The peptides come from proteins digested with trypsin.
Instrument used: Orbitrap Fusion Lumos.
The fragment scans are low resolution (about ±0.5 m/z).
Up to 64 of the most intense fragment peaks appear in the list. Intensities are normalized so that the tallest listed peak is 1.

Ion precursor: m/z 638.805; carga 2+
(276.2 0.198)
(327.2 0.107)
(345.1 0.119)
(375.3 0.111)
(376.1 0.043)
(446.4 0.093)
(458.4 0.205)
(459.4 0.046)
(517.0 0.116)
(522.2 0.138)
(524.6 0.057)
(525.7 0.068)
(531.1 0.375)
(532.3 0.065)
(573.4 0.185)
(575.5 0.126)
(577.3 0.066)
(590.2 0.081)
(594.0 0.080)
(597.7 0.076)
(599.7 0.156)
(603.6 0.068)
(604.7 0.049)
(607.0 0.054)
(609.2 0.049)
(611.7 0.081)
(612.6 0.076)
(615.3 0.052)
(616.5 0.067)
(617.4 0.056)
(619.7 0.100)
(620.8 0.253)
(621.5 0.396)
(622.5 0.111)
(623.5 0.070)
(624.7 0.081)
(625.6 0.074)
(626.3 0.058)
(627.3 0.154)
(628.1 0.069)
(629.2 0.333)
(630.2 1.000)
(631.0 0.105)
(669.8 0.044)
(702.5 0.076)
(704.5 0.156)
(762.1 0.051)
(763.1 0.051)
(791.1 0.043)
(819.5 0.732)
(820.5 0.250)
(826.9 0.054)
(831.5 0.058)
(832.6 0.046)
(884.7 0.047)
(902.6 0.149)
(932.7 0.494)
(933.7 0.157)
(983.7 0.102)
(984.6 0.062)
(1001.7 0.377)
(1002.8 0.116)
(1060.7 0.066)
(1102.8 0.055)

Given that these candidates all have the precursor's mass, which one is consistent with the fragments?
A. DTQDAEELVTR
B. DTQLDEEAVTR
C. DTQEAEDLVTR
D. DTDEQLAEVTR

Answer: B, DTQLDEEAVTR. Matched b and y ions by option: 10 for A, 17 for B, 10 for C and 10 for D.

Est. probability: 99%
Peaks accounted for: 630.2 is prec-H2O(2+), 819.5 is y7, 932.7 is y8, 1001.7 is b9, 531.1 is y9(2+), 820.5 is y7 M+1, 458.4 is b4, 276.2 is y2, 573.4 is b5, 933.7 is y8 M+1, 704.5 is y6, 902.6 is b8, 575.5 is y5, 1002.8 is b9 M+1, 375.3 is y3, 327.2 is b3-H2O, 983.7 is b9-H2O, 446.4 is y4, 702.5 is b6, 1060.7 is y9, 831.5 is b7, 1102.8 is b10, 884.7 is b8-H2O, 459.4 is b4 M+1